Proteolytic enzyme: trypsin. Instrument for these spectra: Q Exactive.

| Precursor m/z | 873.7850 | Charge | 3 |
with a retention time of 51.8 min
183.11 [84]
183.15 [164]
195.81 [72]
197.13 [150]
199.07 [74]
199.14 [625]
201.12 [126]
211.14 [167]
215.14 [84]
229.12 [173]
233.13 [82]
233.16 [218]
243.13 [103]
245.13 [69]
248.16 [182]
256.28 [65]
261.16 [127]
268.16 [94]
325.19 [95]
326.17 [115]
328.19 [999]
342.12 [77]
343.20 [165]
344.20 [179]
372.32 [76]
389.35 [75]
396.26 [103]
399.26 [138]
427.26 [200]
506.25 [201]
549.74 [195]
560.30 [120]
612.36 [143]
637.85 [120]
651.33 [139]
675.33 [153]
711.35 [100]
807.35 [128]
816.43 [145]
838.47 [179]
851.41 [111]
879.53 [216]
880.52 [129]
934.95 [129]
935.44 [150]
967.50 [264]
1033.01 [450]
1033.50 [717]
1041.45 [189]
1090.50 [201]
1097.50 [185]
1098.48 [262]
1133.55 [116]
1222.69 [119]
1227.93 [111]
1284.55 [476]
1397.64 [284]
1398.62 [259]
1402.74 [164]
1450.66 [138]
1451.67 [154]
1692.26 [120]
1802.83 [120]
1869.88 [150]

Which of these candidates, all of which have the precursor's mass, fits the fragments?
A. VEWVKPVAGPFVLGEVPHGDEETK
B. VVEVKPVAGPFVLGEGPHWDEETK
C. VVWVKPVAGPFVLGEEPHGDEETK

(B)
The b and y ions that match come to 4 for A, 15 for B and 5 for C.

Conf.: confident, 99%
Assigned peaks: 197.13 -> internal PV; 199.14 -> b(2); 201.12 -> internal VE-CO; 229.12 -> internal VE; 245.13 -> internal PF; 248.16 -> y(2); 268.16 -> internal PVA; 325.19 -> internal PVAG; 328.19 -> b(3); 344.20 -> internal PFV; 396.26 -> internal KPVA; 399.26 -> a(4); 427.26 -> b(4); 506.25 -> y(4); 549.74 -> y(9)++; 807.35 -> y(6); 838.47 -> b(17)++; 879.53 -> b(9); 934.95 -> y(17)++; 1033.01 -> y(19)++; 1033.50 -> y(19)++ M+1; 1041.45 -> y(8); 1098.48 -> y(9); 1284.55 -> y(11); 1397.64 -> y(12)